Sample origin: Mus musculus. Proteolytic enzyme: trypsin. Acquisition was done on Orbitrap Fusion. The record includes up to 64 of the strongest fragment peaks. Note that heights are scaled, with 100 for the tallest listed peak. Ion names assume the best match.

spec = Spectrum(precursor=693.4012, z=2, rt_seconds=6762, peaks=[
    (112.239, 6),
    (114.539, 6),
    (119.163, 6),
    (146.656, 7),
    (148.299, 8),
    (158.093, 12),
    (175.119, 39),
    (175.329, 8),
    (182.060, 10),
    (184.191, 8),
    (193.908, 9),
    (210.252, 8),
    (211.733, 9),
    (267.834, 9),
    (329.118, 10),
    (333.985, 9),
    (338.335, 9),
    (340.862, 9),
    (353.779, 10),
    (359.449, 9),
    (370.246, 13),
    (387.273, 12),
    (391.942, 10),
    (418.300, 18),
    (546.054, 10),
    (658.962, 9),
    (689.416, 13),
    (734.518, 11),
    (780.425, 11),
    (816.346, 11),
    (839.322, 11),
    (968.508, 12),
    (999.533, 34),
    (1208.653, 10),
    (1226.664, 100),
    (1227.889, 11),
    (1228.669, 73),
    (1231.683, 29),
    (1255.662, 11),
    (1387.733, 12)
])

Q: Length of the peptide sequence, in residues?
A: It contains 9 residues.

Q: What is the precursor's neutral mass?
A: The neutral mass is 1384.788 Da, from (m/z − 1.00728) × 2.

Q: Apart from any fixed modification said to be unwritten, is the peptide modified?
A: Yes, report a TMTpro tag on the N-terminus.

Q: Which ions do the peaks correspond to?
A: y1 +R = 175.119 | y3 +VI = 387.273 | y6 +TYE = 780.425 | y8 +TS = 968.508 | b1 +(tmtpro)-I = 418.300 | b6 = 999.533 | y1-NH3 = 158.093 | y3-NH3 = 370.246 | b4-H2O = 689.416

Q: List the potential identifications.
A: (tmtpro)-ITSTYEVIR - 99%

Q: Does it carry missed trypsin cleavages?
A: The peptide contains none.

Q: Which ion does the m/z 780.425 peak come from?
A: Identity of m/z 780.425: y6 - the last 6 residues (TYEVIR), charge 1+.